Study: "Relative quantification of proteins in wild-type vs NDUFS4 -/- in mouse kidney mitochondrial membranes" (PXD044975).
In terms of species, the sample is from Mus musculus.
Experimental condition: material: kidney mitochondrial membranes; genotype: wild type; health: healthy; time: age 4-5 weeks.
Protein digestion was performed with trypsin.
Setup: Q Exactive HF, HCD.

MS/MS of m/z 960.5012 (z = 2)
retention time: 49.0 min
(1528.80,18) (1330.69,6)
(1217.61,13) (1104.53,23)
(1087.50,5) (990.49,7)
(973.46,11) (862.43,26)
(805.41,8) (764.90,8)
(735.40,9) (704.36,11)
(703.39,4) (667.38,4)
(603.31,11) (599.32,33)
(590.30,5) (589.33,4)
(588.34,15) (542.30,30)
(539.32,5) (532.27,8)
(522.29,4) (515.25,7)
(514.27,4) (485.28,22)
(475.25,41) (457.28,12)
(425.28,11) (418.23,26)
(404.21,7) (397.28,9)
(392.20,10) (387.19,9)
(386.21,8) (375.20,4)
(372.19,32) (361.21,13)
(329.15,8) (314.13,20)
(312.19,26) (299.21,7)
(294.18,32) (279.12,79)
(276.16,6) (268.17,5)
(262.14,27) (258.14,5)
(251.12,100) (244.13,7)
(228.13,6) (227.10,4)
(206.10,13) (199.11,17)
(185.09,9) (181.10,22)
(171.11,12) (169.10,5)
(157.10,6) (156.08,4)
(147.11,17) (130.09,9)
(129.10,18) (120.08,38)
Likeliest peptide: MFIPTLLNQGTTAQQEK [99%]
PTMs: none
Calculated mass: 1918.9822 Da
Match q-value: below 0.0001
Specificity: one end was not made by the enzyme
Peaks accounted for:
(1528.80,18)[y14] (1330.69,6)[y12]
(1217.61,13)[y11] (1104.53,23)[y10]
(1087.50,5)[y10-NH3] (990.49,7)[y9]
(973.46,11)[y9-NH3] (862.43,26)[y8]
(805.41,8)[y7] (764.90,8)[y14²⁺]
(735.40,9)[?] (704.36,11)[y6]
(703.39,4)[b6] (667.38,4)[internal PTLLNQ]
(603.31,11)[y5] (599.32,33)[?]
(590.30,5)[b5] (589.33,4)[?]
(588.34,15)[?] (542.30,30)[?]
(539.32,5)[internal PTLLN] (532.27,8)[y4]
(522.29,4)[?] (515.25,7)[y4-NH3]
(514.27,4)[y4-H2O] (485.28,22)[?]
(475.25,41)[?] (457.28,12)[?]
(425.28,11)[internal IPTL] (418.23,26)[?]
(404.21,7)[y3] (397.28,9)[?]
(392.20,10)[b3] (387.19,9)[y3-NH3]
(386.21,8)[y3-H2O] (375.20,4)[?]
(372.19,32)[?] (361.21,13)[?]
(329.15,8)[?] (314.13,20)[?]
(312.19,26)[internal IPT] (299.21,7)[?]
(294.18,32)[internal IPT-H2O] (279.12,79)[b2]
(276.16,6)[y2] (268.17,5)[?]
(262.14,27)[?] (258.14,5)[y2-H2O]
(251.12,100)[a2] (244.13,7)[?]
(228.13,6)[internal LN] (227.10,4)[?]
(206.10,13)[?] (199.11,17)[internal PT]
(185.09,9)[?] (181.10,22)[internal PT-H2O]
(171.11,12)[internal PT-CO] (169.10,5)[?]
(157.10,6)[?] (156.08,4)[?]
(147.11,17)[y1] (130.09,9)[y1-NH3]
(129.10,18)[y1-H2O] (120.08,38)[imm(F)]